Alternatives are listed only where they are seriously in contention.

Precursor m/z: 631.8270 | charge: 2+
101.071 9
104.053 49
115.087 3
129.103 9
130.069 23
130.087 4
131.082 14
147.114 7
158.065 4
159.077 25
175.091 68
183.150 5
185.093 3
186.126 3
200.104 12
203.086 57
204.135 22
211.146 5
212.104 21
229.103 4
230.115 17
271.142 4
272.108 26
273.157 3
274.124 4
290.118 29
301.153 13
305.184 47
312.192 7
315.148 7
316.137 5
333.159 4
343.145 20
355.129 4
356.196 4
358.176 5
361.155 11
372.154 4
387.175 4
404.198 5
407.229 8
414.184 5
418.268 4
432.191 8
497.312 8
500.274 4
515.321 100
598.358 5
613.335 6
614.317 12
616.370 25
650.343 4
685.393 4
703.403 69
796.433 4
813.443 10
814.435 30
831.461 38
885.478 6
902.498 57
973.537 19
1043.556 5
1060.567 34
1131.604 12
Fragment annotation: 147.114 -> y1 +K, 204.135 -> y2 +G, 305.184 -> y3 +T, 418.268 -> y4 +I, 515.321 -> y5 +P, 616.370 -> y6 +T, 703.403 -> y7 +S, 831.461 -> y8 +Q, 902.498 -> y9 +A, 973.537 -> y10 +A, 1060.567 -> y11 +S, 1131.604 -> y12 +A, 203.086 -> b2 +MA, 290.118 -> b3 +S, 361.155 -> b4 +A, 432.191 -> b5 +A, 129.103 -> y1-H2O, 130.087 -> y1-NH3, 186.126 -> y2-H2O, 497.312 -> y5-H2O, 598.358 -> y6-H2O, 685.393 -> y7-H2O, 813.443 -> y8-H2O, 814.435 -> y8-NH3, 407.229 -> y8-H2O++, 885.478 -> y9-NH3, 272.108 -> b3-H2O, 343.145 -> b4-H2O, 414.184 -> b5-H2O, 175.091 -> a2, 333.159 -> a4, 404.198 -> a5, 131.082 -> internal AS-CO, 159.077 -> internal AS, 183.150 -> internal PI-CO, 200.104 -> internal AQ, 211.146 -> internal PI, 212.104 -> internal ASA-H2O, 230.115 -> internal ASA, 271.142 -> internal AAQ, 301.153 -> internal ASAA, 312.192 -> internal TPI, 358.176 -> internal SAAQ, 101.071 -> imm(Q), 104.053 -> imm(M)
Candidate peptides:
* MASAAQSTPITGK (confidence 99%)
Explained intensity: 90%
Cleavages seen: 12 of 12
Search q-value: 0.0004
Source protein: ATP synthase subunit beta, mitochondrial (ATP2, P00830)
Residues: 33-45
Neutral mass: 1261.639 Da
Stretches of unproven order: none

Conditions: Organism: Saccharomyces cerevisiae. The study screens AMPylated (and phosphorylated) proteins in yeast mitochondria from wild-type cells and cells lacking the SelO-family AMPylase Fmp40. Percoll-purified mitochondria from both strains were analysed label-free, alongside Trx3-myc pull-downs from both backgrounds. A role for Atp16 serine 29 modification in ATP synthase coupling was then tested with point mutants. The sample: material: mitochondria; genotype: fmp40 deletion; method: Orbitrap Exploris 480, DDA positive mode. The digesting enzyme was trypsin. The fragmentation method was HCD.